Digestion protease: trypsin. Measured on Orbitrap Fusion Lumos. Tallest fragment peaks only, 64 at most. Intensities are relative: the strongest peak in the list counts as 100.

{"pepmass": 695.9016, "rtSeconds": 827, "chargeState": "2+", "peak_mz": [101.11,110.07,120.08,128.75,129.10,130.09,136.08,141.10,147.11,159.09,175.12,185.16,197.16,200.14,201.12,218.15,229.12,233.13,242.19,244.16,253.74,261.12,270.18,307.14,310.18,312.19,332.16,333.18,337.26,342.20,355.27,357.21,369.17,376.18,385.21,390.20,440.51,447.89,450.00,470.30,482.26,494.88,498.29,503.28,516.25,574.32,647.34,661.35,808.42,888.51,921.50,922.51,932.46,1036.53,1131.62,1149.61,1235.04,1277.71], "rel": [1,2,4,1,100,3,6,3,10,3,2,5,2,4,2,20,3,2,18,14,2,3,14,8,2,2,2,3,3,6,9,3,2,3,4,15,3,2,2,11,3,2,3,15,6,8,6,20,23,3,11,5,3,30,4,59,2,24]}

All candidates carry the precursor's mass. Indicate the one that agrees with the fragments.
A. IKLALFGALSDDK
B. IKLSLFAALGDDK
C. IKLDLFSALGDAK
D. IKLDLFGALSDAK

IKLDLFSALGDAK, candidate C. Count of matched b and y ions: 6 for A, 6 for B, 16 for C and 12 for D.

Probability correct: 99%
What each peak is: {"101.11": "immonium K", "120.08": "immonium F", "129.10": "y1-H2O", "130.09": "y1-NH3", "147.11": "y1", "200.14": "y2-H2O", "201.12": "y2-NH3", "218.15": "y2", "229.12": "int LD", "242.19": "b2", "333.18": "y3", "337.26": "b3-H2O", "342.20": "int LDL", "355.27": "b3", "357.21": "b6-NH3^2", "376.18": "int DLF", "390.20": "y4", "470.30": "b4", "503.28": "y5", "574.32": "y6", "661.35": "y7", "808.42": "y8", "888.51": "b8", "921.50": "y9", "1036.53": "y10", "1149.61": "y11", "1277.71": "y12"}